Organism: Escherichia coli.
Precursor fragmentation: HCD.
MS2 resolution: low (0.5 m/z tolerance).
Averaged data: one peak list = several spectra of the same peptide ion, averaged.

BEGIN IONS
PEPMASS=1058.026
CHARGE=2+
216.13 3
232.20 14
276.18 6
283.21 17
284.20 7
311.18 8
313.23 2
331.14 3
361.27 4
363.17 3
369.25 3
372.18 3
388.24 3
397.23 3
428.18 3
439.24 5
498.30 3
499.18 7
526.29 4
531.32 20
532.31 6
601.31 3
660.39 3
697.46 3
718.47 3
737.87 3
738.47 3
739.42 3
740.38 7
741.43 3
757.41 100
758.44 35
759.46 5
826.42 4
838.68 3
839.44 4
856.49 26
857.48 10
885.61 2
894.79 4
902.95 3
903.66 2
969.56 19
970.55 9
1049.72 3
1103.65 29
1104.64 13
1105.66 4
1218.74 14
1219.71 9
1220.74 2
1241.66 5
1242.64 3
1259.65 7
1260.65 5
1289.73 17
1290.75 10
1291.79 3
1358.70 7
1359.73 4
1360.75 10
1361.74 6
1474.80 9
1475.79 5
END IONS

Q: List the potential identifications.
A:
- YFQSDNAADKL(+6)VPEGIEGR: firm

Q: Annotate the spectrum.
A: y2 232.20, a2 283.21, b2 311.18, y3 361.27, b3 439.24, a4 498.30, b4 526.29, y5 531.32, y5 13C 532.31, y6 660.39, y7-H2O 739.42, y7-NH3 740.38, y7-NH3 13C 741.43, y7 757.41, y7 13C 758.44, b7 826.42, y8-NH3 839.44, y8 856.49, y8 13C 857.48, y17++ 902.95, y10 1103.65, y10 13C 1104.64, y11 1218.74, y11 13C 1219.71, b11-H2O 1241.66, b11 1259.65, b11 13C 1260.65, y12 1289.73, y12 13C 1290.75, b12 1358.70, b12 13C 1359.73, y13 1360.75, y13 13C 1361.74, y14 1474.80, y14 13C 1475.79

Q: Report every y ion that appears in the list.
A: y2, y3, y5, y6, y7, y8, y10, y11, y12, y13, y14 and y17.